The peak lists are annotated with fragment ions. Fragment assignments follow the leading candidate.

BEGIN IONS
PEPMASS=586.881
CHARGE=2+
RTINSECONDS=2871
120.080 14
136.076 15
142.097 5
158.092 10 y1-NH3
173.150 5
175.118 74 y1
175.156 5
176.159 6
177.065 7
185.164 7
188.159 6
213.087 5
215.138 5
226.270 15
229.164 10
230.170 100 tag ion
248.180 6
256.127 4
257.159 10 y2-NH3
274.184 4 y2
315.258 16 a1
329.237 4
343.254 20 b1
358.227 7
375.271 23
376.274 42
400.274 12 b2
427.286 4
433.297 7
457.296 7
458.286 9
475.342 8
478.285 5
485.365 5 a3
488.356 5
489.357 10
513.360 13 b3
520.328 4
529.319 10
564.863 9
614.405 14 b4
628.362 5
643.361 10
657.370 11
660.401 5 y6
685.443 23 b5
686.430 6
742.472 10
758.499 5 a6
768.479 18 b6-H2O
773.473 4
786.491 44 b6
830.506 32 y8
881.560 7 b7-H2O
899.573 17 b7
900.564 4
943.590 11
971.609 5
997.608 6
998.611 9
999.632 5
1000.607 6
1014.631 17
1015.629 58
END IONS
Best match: [TMT6plex]-LGLTATLVR [0.99]
Calculated mass: 1171.7491 Da; Intensity explained: 50%; From protein: General transcription and DNA repair factor IIH helicase/translocase subunit XPB (ERCC3, P19447); Observed mass: 1171.747 Da; Residues whose order the peaks leave open: none

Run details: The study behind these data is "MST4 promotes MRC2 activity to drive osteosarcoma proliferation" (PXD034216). Species of origin: Homo sapiens. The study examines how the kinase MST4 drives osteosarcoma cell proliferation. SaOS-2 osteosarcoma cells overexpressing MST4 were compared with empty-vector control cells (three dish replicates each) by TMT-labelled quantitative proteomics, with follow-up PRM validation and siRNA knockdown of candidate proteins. Experimental condition: strain: SaOS-2; material: osteosarcoma cells; tmt mix: MST4 overexpression and empty vector control, three replicates each. The enzyme used for digestion was trypsin. How were the spectra acquired? On Orbitrap Fusion, using HCD.